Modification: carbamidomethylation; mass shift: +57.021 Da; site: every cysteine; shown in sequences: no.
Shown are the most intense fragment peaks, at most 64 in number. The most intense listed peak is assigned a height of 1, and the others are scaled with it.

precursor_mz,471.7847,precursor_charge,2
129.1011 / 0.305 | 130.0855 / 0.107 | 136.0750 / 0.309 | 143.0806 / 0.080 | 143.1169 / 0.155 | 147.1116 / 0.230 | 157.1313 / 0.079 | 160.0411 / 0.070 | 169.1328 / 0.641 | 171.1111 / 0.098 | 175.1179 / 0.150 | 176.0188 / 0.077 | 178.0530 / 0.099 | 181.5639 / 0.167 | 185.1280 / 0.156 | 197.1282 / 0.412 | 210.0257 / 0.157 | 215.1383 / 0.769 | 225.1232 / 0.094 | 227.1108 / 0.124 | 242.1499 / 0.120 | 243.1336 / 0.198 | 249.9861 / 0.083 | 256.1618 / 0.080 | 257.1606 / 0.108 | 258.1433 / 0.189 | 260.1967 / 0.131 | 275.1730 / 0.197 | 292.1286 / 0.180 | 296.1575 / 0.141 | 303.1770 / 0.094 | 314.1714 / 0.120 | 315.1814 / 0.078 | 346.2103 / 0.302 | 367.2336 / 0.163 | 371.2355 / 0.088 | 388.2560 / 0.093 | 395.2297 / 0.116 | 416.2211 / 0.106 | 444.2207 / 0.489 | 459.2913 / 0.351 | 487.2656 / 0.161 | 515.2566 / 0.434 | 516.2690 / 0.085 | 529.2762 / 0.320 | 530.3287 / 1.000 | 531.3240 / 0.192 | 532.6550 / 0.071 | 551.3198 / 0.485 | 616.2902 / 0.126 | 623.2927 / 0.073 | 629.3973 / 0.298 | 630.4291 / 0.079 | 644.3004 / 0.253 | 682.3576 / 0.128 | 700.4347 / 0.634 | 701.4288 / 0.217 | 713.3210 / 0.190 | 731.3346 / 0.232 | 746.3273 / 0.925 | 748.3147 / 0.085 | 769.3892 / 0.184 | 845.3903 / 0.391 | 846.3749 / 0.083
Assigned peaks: 147.1116 y1 +K | 275.1730 y2 +Q | 346.2103 y3 +A | 459.2913 y4 +L | 530.3287 y5 +A | 629.3973 y6 +V | 700.4347 y7 +A | 243.1336 b2 +EL | 314.1714 b3 +A | 129.1011 y1-H2O | 130.0855 y1-NH3 | 257.1606 y2-H2O | 258.1433 y2-NH3 | 225.1232 b2-H2O | 296.1575 b3-H2O | 395.2297 b4-H2O | 215.1383 a2 | 242.1499 AVA internal
Possible identities:
- ELAVALAQK - 0.99
PTMs: none
Precursor error: +0.3 ppm
Intensity explained: 37%
Bond coverage: 7 of 8
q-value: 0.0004
Protein: Mesothelin (MSLN, Q13421)
Residues: 84-92
Measured neutral mass: 941.555 Da
Probably mixed in: SRAEAESMYQIK, charge 3, m/z 471.57; its peaks: 260.1967 y2 | 388.2560 y3 | 444.2207 b4 | 515.2566 b5 | 551.3198 y4 | 644.3004 b6 | 682.3576 y5 | 731.3346 b7 | 769.3892 y6

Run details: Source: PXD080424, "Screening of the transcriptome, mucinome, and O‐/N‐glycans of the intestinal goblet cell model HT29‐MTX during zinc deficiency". Derived from Homo sapiens. Peptides were generated by digestion with trypsin. Fragmentation was carried out by HCD, with Orbitrap Eclipse as the instrument.